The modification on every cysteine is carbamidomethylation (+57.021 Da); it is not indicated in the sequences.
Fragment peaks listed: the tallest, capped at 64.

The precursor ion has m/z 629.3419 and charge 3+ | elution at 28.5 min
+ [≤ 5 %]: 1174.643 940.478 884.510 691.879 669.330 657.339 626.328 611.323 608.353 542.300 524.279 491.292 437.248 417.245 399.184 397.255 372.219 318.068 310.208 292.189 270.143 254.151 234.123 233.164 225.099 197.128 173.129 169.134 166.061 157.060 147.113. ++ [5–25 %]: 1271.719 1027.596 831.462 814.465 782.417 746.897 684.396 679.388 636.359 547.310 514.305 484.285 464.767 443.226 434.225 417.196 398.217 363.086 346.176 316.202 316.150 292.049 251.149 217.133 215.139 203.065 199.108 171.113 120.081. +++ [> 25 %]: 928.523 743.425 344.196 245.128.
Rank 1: SDITPTPFVPFTVSHLK (prob. 99%)
Error: +2.8 ppm | Bond coverage: 12 of 16 | From protein: Phosphopentomutase (PGM2, Q96G03) | Protein's organism: Homo sapiens | Neutral mass: 1885.004 Da
Peak assignments: y1 = 147.11 | y3 = 397.26 | y4 = 484.29 | y6 = 684.40 | y7 = 831.46 | y8 = 928.52 | y8++ = 464.77 | y9 = 1027.60 | y9++ = 514.31 | y10 = 1174.64 | y11 = 1271.72 | y11++ = 636.36 | b2 = 203.07 | b3 = 316.15 | b4 = 417.20 | b4-H2O = 399.18 | b9-H2O = 940.48 | int VP-CO = 169.13 | int TP-CO = 171.11 | int VP = 197.13 | int TP = 199.11 | int IT = 215.14 | int PF-CO = 217.13 | int SH = 225.10 | int PF = 245.13 | int HL = 251.15 | int PFV = 344.20 | int TPF = 346.18 | int VSHL = 437.25 | int PTPF = 443.23 | int PTPFV = 542.30 | int PFTVSH = 669.33 | imm F = 120.08

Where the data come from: In terms of species, the sample is from Homo sapiens. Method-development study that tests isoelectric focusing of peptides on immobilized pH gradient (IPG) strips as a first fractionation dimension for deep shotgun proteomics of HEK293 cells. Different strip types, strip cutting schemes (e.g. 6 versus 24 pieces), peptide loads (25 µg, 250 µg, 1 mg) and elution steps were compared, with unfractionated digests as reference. Tandem mass spectra were obtained by HCD.